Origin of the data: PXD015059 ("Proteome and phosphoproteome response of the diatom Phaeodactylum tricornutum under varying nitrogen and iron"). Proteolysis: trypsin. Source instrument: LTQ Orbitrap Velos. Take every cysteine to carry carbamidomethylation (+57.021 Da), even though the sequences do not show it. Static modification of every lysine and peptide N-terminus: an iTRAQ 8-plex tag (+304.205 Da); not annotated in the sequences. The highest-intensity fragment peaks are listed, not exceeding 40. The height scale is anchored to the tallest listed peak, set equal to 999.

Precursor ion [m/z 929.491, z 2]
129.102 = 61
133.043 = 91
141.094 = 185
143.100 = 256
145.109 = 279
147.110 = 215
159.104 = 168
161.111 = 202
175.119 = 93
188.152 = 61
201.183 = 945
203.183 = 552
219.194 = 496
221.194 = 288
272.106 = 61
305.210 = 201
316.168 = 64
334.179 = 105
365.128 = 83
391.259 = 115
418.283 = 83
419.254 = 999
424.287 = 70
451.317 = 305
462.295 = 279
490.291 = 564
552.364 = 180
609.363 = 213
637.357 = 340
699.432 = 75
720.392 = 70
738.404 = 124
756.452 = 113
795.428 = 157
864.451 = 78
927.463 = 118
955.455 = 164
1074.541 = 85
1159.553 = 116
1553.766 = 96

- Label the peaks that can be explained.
  451.317 y1, 552.364 y2, 699.432 y3, 756.452 y4, 419.254 b1, 490.291 b2, 637.357 b3, 738.404 b4, 795.428 b5, 955.455 b6, 1159.553 b8, 720.392 b4-18, 391.259 a1, 462.295 a2, 609.363 a3, 927.463 a6, 365.128 int GCF, 133.043 C(cam) immonium, 305.210 cleaved tag

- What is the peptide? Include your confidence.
  NAFTGCFGFTK [very high, 99%]

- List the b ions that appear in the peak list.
  b1, b2, b3, b4, b5, b6 and b8.

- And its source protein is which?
  Uncharacterized protein (PTTT1_LOCUS3640, A0A8J9X0G5), residues 21 to 31.